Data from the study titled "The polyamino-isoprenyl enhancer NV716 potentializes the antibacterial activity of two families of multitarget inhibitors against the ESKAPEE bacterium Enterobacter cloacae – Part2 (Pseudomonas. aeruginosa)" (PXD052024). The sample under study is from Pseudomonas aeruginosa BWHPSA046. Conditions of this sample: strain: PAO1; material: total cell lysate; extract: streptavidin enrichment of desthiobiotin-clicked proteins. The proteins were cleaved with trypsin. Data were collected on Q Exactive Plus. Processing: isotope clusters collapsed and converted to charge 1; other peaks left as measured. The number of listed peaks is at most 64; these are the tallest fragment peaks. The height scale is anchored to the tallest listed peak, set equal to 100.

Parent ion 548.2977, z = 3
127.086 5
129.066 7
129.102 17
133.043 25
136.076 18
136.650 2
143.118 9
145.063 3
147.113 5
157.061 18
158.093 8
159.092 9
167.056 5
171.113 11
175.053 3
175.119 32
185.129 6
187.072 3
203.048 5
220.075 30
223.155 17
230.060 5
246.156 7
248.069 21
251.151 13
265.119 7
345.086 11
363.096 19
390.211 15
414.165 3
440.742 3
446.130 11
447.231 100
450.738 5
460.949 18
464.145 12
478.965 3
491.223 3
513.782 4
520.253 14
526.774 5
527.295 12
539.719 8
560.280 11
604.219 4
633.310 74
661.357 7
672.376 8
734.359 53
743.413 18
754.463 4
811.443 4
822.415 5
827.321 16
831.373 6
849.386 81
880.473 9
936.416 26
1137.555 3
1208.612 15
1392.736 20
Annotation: 175.12 = y1; 672.38 = y5; 743.41 = y6; 880.47 = y7; 440.74 = y7^2+; 1208.61 = y10; 661.36 = y11^2+; 1392.74 = y12; 251.15 = b2; 450.74 = b8^2+; 158.09 = y1-NH3; 527.30 = y4-NH3; 560.28 = y9-H2O^2+; 223.16 = a2
Proposed peptide: HLALAEQHAQQLQR [very strong]
Mods: none
Elemental formula: C70H115N25O21
Stretches of unproven order: H1-L2, A5-Q7, Q10-Q13